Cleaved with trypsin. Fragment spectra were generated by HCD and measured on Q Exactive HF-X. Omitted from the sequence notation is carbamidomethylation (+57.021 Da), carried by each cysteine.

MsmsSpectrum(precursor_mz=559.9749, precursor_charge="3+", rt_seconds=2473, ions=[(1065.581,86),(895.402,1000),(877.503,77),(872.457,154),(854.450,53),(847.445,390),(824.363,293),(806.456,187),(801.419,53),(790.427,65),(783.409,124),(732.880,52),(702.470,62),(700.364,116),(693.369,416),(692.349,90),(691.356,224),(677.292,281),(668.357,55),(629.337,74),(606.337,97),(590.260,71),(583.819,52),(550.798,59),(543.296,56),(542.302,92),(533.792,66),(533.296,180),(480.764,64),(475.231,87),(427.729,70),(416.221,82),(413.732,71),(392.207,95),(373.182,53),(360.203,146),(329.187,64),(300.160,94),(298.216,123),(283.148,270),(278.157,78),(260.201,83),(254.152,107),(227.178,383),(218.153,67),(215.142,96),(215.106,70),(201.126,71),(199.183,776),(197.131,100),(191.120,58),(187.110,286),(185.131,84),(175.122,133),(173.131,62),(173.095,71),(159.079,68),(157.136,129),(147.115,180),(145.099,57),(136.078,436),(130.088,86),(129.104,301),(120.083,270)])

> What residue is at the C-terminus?
Lysine (K)

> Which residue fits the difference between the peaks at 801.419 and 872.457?
The gap is 71.038, which matches alanine (A), residue mass 71.037.

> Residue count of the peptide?
16 residues.

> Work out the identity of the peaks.
y1 at 147.12 | y2 at 278.16 | y5 at 606.34 | y6 at 693.37 | y7 at 806.46 | b5 at 542.30 | b6 at 629.34 | b8 at 801.42 | b9 at 872.46 | y1-H2O at 129.10 | y1-NH3 at 130.09 | b2-H2O^2 at 120.08 | b8-H2O at 783.41 | b8-H2O^2 at 392.21 | b9-H2O at 854.45 | b9-H2O^2 at 427.73 | internal ISTN at 416.22

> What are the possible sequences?
1) KQVADSATAISTNIMK, almost certain, 99%
Probable second peptide in the scan: GTIGVCEAIAK (2+, m/z 559.80): b2 at 159.08 | y2 at 218.15 | b4 at 329.19 | y6 at 691.36 | y7 at 790.43 | y8 at 847.45